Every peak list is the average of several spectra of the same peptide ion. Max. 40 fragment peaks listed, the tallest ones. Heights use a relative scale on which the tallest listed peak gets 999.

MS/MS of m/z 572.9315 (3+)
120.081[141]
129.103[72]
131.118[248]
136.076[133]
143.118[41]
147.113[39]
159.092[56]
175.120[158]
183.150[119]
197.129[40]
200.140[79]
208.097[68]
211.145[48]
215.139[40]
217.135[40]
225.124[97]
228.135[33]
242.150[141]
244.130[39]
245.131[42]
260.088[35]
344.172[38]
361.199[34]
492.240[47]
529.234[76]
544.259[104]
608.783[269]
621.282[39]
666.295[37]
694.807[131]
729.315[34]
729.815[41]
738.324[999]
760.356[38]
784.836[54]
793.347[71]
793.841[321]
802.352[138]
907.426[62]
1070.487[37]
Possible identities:
  LQSGDEYFREMWR (0.99)
Mods: none
Theoretical neutral mass: 1715.7726 Da
Backbone bonds with an ion: 10 of 12
Source protein: Arginine--tRNA ligase (argS, P11875)
Protein positions: 217-229
Taxon: Escherichia coli
Order not shown by the fragments: Y7-R9
Annotation:
120.081[141] "immonium F"
129.103[72] "?"
131.118[248] "?"
136.076[133] "immonium Y"
143.118[41] "?"
147.113[39] "?"
159.092[56] "immonium W"
175.120[158] "y1"
183.150[119] "?"
197.129[40] "?"
200.140[79] "?"
208.097[68] "?"
211.145[48] "?"
215.139[40] "?"
217.135[40] "?"
225.124[97] "b2-17"
228.135[33] "?"
242.150[141] "b2"
244.130[39] "?"
245.131[42] "?"
260.088[35] "internal SGD"
344.172[38] "y2-17"
361.199[34] "y2"
492.240[47] "y3"
529.234[76] "?"
544.259[104] "y7(2+)"
608.783[269] "y8(2+)"
621.282[39] "y4"
666.295[37] "y9(2+)"
694.807[131] "y10(2+)"
729.315[34] "y11-18(2+)"
729.815[41] "y11-17(2+)"
738.324[999] "y11(2+)"
760.356[38] "y5-17"
784.836[54] "?"
793.347[71] "?"
793.841[321] "y12-17(2+)"
802.352[138] "y12(2+)"
907.426[62] "y6-17"
1070.487[37] "y7-17"

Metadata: The material is from Escherichia coli. Tandem mass spectra were obtained by HCD.